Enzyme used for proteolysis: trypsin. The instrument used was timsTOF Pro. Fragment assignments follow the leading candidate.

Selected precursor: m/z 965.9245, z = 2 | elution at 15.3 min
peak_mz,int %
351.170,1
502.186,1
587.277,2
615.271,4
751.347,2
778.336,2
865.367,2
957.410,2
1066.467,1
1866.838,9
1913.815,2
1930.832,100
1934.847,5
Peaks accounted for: 351.170: y3 | 1066.467: y10 | 502.186: b4 | 615.271: b5 | 778.336: b6 | 865.367: b7 | 587.277: a5 | 957.410: precursor-NH3 2+ | 1930.832: precursor
Putative IDs:
1. GFC(+57.02)HLYSGQEAC(+57.02)AVGM(+15.99)K [highly likely]
Modified residues: carbamidomethylation on C3, carbamidomethylation on C12 and oxidation on M16
Chemical formula: C81H123N23O26S3
Theoretical neutral mass: 1929.8172 Da
Error: +8.9 ppm
Intensity explained: 86%
Bonds covered: 5 of 16
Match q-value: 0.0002
Precursor neutral mass: 1929.834 Da
Stretches of unproven order: G1-H4, G8-V14, G15-K17